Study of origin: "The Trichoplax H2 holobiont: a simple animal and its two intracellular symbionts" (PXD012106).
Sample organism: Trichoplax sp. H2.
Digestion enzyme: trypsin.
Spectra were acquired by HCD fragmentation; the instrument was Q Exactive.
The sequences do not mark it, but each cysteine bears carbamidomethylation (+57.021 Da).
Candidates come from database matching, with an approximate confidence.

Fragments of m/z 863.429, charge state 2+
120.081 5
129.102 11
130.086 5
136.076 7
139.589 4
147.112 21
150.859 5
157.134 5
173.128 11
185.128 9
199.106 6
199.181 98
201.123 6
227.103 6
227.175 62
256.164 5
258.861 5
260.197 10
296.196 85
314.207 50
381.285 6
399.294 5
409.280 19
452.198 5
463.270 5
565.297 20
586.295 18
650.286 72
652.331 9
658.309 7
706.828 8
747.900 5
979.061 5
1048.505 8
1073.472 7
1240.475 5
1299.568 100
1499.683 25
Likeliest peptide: LISLPECFNSPYGTK (prob. 99%)
Modified residues: only the fixed ones
Monoisotopic mass: 1724.8444 Da
Bonds covered: 7 of 14
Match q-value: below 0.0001
Protein match: omega-amidase (TRIADDRAFT_56014, B3RTR0)
Location: 39-53
Order taken from the database: P5-E6, C7-N9, P11-T14
Marked peaks:
1299.57: y11+
199.18: a2+
296.20: b3-H2O+
650.29: y11++
227.18: b2+
314.21: b3+
1499.68: y13+
147.11: y1+
565.30: y5+
409.28: b4-H2O+
129.10: y1-H2O+
173.13: internal IS-CO
652.33: y6+
706.83: y12++
136.08: Y immonium
1073.47: y9+
201.12: internal IS
199.11: internal PE-CO
227.10: internal PE
120.08: F immonium
130.09: y1-NH3+